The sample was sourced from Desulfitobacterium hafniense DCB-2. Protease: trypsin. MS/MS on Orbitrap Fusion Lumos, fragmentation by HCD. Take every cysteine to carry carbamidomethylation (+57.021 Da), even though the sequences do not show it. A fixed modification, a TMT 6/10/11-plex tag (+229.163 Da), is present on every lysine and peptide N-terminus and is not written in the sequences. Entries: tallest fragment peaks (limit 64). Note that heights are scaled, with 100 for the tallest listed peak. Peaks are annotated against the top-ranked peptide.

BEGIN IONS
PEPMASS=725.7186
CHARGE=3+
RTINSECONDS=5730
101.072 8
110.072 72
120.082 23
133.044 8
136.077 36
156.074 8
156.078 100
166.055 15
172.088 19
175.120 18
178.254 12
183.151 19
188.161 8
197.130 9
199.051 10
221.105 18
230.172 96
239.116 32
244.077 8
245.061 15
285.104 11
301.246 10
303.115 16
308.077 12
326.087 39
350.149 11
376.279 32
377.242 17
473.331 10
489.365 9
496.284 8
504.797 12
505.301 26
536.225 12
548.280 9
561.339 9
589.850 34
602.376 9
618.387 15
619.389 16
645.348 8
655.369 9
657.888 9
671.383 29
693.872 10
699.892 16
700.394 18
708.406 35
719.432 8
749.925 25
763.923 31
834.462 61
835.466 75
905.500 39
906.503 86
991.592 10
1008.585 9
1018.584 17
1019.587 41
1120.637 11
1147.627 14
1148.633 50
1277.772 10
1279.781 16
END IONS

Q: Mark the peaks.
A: y1+ at 166.055, y2+ at 326.087, y4+ at 536.225, b4+ at 1008.585, b4++ at 504.797, b5++ at 561.339, b6++ at 589.850, b7++ at 671.383, b8++ at 699.892, b9++ at 763.923, y2-H2O+ at 308.077, b4-NH3++ at 496.284, imm(Q) at 101.072, imm(C(cam)) at 133.044, imm(Y) at 136.077, whole tag at 230.172, b8++ iso1 at 700.394

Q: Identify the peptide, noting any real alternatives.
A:
* KYEELGYGQLPICM(ox): 99%

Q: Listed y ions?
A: y1, y2 and y4.